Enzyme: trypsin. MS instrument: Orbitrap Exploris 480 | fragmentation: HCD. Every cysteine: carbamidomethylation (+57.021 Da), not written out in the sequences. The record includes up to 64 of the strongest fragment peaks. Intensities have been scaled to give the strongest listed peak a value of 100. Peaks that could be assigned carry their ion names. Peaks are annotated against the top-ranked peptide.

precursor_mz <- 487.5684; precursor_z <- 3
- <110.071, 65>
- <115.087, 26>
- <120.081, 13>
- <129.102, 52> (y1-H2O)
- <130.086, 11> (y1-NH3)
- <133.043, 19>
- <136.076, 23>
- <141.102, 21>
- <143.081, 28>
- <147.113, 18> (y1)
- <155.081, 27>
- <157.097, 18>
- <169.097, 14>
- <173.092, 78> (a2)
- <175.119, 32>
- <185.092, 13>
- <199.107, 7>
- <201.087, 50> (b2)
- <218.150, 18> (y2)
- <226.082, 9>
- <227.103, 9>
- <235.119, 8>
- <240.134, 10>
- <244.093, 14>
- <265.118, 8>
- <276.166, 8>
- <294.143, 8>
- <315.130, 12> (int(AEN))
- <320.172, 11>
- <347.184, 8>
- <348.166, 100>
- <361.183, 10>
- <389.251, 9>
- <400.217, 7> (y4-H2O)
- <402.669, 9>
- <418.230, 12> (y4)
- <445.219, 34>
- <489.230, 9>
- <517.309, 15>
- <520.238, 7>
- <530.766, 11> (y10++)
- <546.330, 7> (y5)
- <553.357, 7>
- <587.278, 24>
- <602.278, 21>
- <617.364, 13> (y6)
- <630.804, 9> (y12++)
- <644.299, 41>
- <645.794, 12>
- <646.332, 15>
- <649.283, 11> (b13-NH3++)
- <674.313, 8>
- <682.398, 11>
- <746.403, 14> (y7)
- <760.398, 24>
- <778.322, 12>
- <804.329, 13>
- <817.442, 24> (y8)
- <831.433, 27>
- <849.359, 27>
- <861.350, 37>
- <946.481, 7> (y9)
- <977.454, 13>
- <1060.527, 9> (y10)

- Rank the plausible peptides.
  - AEAENEAEAKAEAK (confidence 0.99)
Looks chimeric with: APSPEKAEEESER, charge 3, m/z 486.89; its peaks: 169.10 is b2, 175.12 is y1, 520.24 is y4, 778.32 is y6, 849.36 is y7, 977.45 is y8